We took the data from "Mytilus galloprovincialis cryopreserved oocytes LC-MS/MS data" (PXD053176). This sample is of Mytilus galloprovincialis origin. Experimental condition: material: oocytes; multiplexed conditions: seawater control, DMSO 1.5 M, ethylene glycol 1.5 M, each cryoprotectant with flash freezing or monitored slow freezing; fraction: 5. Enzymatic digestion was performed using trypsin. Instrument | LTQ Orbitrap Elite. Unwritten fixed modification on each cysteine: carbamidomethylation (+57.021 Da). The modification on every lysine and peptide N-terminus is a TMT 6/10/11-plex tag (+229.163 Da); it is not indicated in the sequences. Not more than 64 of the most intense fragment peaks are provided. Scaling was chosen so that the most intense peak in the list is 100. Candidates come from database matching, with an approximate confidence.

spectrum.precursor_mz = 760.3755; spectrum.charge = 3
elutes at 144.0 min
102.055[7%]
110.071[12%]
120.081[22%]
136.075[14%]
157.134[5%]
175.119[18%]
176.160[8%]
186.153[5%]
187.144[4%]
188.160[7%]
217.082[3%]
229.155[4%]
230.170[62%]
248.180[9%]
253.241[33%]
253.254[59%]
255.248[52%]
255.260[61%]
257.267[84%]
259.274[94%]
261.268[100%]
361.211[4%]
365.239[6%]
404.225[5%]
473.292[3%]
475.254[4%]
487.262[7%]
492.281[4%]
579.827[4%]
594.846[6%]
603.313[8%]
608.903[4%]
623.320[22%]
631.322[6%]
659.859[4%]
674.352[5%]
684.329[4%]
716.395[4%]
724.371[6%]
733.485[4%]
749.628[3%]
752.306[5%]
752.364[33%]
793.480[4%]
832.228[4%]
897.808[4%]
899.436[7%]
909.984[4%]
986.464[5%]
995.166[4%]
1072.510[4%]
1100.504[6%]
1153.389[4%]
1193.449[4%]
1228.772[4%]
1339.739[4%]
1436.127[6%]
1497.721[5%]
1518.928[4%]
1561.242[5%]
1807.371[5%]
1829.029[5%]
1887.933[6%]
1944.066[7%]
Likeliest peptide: YTEEFSNALTNFQTTQR
Chance of being right: 90%
Calculated mass: 2278.1069 Da | Error: -1.0 ppm | Intensity explained: 25% | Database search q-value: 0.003 | From protein: Syntaxin-7 (MGAL_10B058403, A0A8B6EA65) | Protein's organism: Mytilus galloprovincialis | Precursor neutral mass: 2278.105 Da | Stretches of unproven order: Y1-E3, A8-T14, T15-Q16
Assignments: 102.055 is immonium E, 120.081 is immonium F, 136.075 is immonium Y, 175.119 is y1, 230.170 is cleaved tag, 365.239 is a1, 404.225 is y3, 487.262 is y4-H2O, 623.320 is b3, 724.371 is a4, 752.364 is b4, 899.436 is b5, 986.464 is b6, 1072.510 is a7, 1100.504 is b7